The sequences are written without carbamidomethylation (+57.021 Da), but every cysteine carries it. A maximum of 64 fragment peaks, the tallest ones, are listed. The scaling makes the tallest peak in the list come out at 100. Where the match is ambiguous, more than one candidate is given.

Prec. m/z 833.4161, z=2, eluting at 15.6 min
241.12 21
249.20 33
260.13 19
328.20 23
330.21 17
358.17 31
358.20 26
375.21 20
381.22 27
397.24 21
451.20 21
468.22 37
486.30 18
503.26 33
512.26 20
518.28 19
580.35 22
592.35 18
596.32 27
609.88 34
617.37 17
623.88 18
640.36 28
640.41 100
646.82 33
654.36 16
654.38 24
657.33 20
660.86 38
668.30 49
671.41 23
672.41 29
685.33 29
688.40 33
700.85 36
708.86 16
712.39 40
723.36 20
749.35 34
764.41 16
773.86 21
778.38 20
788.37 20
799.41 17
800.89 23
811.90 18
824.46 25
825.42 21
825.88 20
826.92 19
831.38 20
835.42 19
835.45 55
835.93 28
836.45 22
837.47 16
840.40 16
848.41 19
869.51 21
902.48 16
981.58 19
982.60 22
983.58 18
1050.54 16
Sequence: NDQQQAPLMPPADIK (0.90)
Modifications: none
Chemical formula: C71H116N20O24S
Mass error: -0.9 ppm
Bond coverage: 6 of 14
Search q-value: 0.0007
Protein: Serine/threonine-protein kinase KIN2 (KIN2, P13186)
Protein's organism: Saccharomyces cerevisiae
Precursor neutral mass: 1664.818 Da
Fragment annotation: {"y2": 260.13, "a3": 330.21, "b3": 358.17, "y3": 375.21, "b4-H2O": 468.22, "b4": 486.30, "b5-H2O": 596.32, "y6": 640.41, "a6": 657.33, "b6-NH3": 668.30, "b6": 685.33, "b7-H2O": 764.41, "p-H2O++": 824.46, "y9": 981.58}

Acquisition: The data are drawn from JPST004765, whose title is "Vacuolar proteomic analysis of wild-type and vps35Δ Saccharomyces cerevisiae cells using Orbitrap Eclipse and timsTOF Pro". The analysed material came from Saccharomyces cerevisiae. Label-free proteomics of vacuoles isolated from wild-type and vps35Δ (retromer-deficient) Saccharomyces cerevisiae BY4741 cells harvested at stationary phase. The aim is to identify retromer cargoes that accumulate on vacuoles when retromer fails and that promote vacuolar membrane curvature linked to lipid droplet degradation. Digestion was done with trypsin. Fragment m/z values are accurate only to about 0.5.